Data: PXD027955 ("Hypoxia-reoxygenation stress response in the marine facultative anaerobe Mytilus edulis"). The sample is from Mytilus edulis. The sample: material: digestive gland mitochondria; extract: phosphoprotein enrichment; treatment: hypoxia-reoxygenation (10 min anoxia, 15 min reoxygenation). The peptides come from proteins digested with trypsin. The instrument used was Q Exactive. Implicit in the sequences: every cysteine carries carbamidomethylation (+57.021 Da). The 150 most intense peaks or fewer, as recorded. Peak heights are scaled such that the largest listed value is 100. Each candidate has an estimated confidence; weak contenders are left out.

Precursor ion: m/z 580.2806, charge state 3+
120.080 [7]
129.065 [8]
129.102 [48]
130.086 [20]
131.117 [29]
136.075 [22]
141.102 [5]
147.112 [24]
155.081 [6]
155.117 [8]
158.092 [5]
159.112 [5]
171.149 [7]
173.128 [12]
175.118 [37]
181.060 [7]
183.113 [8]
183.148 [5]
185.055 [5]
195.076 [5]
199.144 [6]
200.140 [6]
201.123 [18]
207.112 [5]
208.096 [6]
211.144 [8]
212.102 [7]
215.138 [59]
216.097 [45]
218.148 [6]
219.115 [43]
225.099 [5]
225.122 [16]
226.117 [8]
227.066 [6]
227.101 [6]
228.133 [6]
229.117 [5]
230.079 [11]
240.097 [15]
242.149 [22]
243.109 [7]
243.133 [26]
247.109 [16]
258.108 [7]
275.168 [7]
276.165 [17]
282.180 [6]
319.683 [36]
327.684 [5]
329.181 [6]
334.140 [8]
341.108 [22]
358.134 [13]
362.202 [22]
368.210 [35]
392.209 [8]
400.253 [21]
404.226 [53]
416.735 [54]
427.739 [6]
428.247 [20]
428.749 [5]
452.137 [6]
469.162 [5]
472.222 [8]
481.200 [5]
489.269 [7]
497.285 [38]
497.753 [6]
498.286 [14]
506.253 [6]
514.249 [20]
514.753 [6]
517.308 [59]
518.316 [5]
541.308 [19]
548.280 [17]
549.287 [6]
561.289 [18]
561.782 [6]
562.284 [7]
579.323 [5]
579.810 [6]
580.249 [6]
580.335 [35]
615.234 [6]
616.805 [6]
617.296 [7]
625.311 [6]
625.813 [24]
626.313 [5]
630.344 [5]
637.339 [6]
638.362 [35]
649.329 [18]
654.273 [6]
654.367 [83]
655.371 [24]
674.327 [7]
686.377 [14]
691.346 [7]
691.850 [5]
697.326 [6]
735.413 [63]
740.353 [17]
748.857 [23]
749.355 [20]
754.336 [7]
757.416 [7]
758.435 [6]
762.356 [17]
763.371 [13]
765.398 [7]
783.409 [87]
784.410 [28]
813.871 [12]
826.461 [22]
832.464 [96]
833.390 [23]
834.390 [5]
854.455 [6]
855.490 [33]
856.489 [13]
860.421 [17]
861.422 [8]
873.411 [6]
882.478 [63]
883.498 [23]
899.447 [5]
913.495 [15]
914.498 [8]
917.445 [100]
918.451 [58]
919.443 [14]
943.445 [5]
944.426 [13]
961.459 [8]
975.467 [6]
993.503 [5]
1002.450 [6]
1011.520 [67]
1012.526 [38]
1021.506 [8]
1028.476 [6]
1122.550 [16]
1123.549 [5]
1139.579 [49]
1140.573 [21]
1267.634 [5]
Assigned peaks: 175.118 y1 +R, 276.165 y2 +T, 404.226 y3 +Q, 517.308 y4 +L, 654.367 y5 +H, 327.684 y5 2+, 783.409 y6 +E, 392.209 y6 2+, 882.478 y7 +V, 1011.520 y8 +E, 1139.579 y9 +Q, 1267.634 y10 +Q, 691.346 y11 2+ +N, 748.857 y12 2+ +D, 243.133 b2 +IE, 158.092 y1-NH3, 637.339 y5-NH3, 765.398 y6-H2O, 993.503 y8-H2O, 497.753 y8-NH3 2+, 1122.550 y9-NH3, 561.289 y9-H2O 2+, 561.782 y9-NH3 2+, 625.311 y10-H2O 2+, 625.813 y10-NH3 2+, 225.122 b2-H2O, 215.138 a2, 358.134 int(DNQ), 518.316 y4 M+1, 562.284 y9-NH3 2+ M+1, 626.313 y10-NH3 2+ M+1, 655.371 y5 M+1, 691.850 y11 2+ M+1, 749.355 y12 2+ M+1, 784.410 y6 M+1, 1012.526 y8 M+1, 1123.549 y9-NH3 M+1, 1140.573 y9 M+1
Likeliest peptide: IEDNQQEVEHLQTR
How sure: 0.99
PTMs: none
Elemental formula: C71H115N23O28
Calculated monoisotopic mass: 1737.8282 Da
Error: -4.7 ppm
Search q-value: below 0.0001
Protein's organism: Mytilus edulis
Measured neutral mass: 1737.820 Da
Stretches of unproven order: I1-E2